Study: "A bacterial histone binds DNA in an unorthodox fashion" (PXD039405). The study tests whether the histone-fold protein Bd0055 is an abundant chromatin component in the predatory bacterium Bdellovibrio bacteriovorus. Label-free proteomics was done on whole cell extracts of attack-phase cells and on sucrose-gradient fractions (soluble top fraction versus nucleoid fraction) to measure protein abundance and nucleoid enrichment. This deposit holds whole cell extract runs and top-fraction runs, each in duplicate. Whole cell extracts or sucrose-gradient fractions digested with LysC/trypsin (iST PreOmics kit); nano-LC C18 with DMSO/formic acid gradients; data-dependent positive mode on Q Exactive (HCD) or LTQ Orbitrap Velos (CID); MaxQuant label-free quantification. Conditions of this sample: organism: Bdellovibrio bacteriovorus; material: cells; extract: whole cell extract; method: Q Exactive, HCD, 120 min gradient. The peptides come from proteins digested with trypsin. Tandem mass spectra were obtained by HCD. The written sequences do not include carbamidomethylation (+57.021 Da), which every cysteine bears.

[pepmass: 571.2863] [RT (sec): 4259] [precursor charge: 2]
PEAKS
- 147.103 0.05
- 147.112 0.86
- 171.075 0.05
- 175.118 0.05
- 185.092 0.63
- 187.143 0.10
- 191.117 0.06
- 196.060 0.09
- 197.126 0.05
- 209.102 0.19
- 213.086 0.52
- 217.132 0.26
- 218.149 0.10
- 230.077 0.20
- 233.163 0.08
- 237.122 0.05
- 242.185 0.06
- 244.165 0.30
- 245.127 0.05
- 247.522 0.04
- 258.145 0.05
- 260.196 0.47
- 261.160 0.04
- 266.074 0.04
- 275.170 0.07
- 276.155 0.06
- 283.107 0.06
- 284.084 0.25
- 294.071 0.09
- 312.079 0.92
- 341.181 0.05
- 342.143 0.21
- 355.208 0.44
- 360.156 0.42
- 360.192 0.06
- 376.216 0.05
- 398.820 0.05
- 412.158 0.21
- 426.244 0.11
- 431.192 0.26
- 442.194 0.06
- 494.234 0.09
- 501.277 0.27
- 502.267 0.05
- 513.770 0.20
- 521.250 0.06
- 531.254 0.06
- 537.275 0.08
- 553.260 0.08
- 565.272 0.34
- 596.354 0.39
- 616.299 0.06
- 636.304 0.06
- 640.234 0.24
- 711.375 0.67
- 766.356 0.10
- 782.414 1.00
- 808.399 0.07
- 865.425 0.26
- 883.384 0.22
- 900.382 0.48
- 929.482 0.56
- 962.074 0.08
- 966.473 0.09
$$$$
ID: DPFADGLAHAK - firm, 99%
Mods: none
Precursor mass error: +1.5 ppm
Matched intensity: 52%
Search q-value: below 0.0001
Protein: Bifunctional purine biosynthesis protein PurH (purH, A0A1Z3N5U8)
Organism: Bdellovibrio bacteriovorus
Order not fixed by the main ion series: G6-L7
What each peak is: y1 = 147.112, a2 = 185.092, internal AH = 209.102, b2 = 213.086, internal PF-28 = 217.132, y2 = 218.149, internal PF = 245.127, b3-18 = 342.143, y3 = 355.208, b3 = 360.156, y4 = 426.244, b4 = 431.192, y10^2+ = 513.770, y6 = 596.354, y7 = 711.375, y8 = 782.414, y9 = 929.482